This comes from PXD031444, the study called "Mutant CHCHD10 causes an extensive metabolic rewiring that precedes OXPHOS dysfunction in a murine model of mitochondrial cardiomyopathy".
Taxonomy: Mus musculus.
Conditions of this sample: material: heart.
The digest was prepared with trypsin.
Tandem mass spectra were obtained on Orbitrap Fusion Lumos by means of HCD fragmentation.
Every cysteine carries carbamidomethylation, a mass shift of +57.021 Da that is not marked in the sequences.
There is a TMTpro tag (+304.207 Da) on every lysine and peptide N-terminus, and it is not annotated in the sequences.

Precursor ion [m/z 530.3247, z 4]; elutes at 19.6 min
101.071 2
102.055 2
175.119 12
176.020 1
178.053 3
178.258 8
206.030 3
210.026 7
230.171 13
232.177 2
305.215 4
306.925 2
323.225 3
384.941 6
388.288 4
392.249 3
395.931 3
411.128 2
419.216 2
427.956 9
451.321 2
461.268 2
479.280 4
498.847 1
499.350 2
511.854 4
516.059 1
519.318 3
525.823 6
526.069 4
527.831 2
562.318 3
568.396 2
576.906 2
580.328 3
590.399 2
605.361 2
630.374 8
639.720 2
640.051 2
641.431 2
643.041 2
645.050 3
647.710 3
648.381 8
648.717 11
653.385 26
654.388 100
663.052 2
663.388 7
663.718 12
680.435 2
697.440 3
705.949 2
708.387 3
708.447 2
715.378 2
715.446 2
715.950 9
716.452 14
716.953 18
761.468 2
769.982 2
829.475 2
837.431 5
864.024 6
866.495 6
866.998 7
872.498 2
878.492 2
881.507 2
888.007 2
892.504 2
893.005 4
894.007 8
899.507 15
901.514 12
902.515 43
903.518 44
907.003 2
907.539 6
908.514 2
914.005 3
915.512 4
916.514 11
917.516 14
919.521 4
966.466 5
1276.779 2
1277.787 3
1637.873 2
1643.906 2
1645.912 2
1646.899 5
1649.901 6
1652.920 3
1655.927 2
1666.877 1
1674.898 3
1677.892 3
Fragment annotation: 175.119 y1 +R, 576.906 y4(2+) +IKK, 384.941 y4(3+), 641.431 y5(2+) +E, 427.956 y5(3+), 705.949 y6(2+) +E, 769.982 y7(2+) +Q, 864.024 y9(2+) +ST, 392.249 b1 +S, 479.280 b2 +S, 580.328 b3 +T, 708.387 b4 +Q, 837.431 b5 +E, 966.466 b6 +E, 590.399 y2-NH3, 511.854 y3-NH3(2+), 568.396 y4-NH3(2+), 697.440 y6-NH3(2+), 761.468 y7-NH3(2+), 461.268 b2-H2O, 562.318 b3-H2O, 525.823 prec-H2O(4+), 526.069 prec-NH3(4+), 101.071 immonium Q, 102.055 immonium E, 305.215 cleaved tag
Suggested sequence: SSTQEEIKKR, 0.99
Modifications: only the fixed ones | Precursor error: +3.3 ppm | Explained intensity: 16% | Cleavages seen: 7 of 9 | Protein match: Cofilin-2 (Cfl2, P45591) | Residues: 23-32 | Protein's organism: Mus musculus | Precursor neutral mass: 2117.270 Da